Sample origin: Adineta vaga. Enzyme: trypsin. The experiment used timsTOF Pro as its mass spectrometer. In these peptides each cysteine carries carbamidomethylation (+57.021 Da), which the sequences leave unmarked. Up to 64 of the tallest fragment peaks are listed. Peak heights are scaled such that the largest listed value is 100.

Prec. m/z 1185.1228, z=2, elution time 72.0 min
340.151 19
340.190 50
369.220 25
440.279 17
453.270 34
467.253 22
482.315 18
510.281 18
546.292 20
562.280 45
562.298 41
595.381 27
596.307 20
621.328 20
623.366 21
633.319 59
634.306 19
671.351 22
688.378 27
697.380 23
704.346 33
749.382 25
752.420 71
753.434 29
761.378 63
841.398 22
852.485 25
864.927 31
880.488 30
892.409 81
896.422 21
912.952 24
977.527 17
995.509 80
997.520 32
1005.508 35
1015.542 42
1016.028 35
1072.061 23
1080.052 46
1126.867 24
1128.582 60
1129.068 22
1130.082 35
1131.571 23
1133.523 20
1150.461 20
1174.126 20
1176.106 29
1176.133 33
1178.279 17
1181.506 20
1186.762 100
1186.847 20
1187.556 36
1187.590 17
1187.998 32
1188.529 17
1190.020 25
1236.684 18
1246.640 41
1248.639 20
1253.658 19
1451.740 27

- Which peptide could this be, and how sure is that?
  - LPELGLEQDKIKIMGAAVQCR (confidence 90%)

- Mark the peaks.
  562.280	y4
633.319	y5
704.346	y6
761.378	y7
892.409	y8
1005.508	y9
1015.542	y18(2+)
1080.052	y19(2+)
1128.582	y20(2+)
340.190	b3
453.270	b4
623.366	b6
752.420	b7
880.488	b8
995.509	b9
562.298	b10(2+)
1236.684	b11
595.381	a6
852.485	a8
1176.133	prec-H2O(2+)

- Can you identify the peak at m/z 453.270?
  Identity of m/z 453.270: b4 - the first 4 residues (LPEL), charge 1+.

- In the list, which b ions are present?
  b3, b4, b6, b7, b8, b9, b10 and b11.

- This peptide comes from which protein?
  Pyruvate carboxylase (EDS130_LOCUS7586, A0A813WL46, Adineta ricciae), residues 364 to 384 (other genes whose proteins hold it: 6).